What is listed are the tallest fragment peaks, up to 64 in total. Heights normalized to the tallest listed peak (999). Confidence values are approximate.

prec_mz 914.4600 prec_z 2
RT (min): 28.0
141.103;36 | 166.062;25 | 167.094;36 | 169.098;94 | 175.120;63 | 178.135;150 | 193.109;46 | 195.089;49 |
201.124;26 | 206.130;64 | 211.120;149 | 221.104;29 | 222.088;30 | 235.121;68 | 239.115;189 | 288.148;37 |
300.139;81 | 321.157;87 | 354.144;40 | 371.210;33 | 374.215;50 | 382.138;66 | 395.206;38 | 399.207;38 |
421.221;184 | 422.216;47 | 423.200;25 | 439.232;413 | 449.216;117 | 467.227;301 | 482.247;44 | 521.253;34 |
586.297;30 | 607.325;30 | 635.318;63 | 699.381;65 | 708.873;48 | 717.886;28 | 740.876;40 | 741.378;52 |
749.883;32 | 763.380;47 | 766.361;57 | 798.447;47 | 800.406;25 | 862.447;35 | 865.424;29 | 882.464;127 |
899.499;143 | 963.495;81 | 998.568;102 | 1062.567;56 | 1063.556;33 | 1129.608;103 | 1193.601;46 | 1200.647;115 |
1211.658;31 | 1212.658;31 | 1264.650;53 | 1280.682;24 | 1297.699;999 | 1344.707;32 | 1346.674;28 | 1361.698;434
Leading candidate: LDTHPAMVTVLEM[Oxidation]GAAR
Match probability: 0.99
Modifications: oxidation on M13 | Elemental formula: C77H130N22O25S2 | Cleavages seen: 12 of 16 | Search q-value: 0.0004 | Protein: Heat shock protein 75 kDa, mitochondrial (TRAP1, Q12931) | Neutral mass: 1826.905 Da
Fragment annotation: y1+ at 175.12, a2+ at 201.12, int(PAM) at 300.14, int(DTH) at 354.14, y4+ at 374.22, int(PAMV) at 399.21, a4+ at 439.23, b4-H2O+ at 449.22, b4+ at 467.23, y9++ at 482.25, y5+ at 521.25, y6-CH4SO+ at 586.30, a6+ at 607.33, b6+ at 635.32, y7-CH4SO+ at 699.38, y14-CH4SO++ at 717.89, y14-H2O++ at 740.88, y14-H2O++ isotope at 741.38, y14++ at 749.88, y7+ at 763.38, b7+ at 766.36, y8-CH4SO+ at 798.45, y15++ at 800.41, y8+ at 862.45, b8+ at 865.42, p-CH4SO++ at 882.46, y9-CH4SO+ at 899.50, y9+ at 963.50, y10-CH4SO+ at 998.57, y10+ at 1062.57, y11-CH4SO+ at 1129.61, y11+ at 1193.60, y12-CH4SO+ at 1200.65, y12+ at 1264.65, y13-CH4SO+ at 1297.70, y13+ at 1361.70

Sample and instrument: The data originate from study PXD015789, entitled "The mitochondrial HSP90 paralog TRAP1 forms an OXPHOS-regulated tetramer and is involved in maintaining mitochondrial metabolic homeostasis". organism=Homo sapiens. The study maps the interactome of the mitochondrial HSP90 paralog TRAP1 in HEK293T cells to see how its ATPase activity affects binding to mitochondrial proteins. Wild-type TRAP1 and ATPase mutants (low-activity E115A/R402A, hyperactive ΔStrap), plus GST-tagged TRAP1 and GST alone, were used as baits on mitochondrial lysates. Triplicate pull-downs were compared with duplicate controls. Conditions of this sample: strain: HEK293T; material: mitochondrial lysate pull-down; treatment: bait: TRAP1 E115A/R402A (low ATPase). The protease used was trypsin. Fragmentation was carried out by HCD, with Q Exactive as the instrument.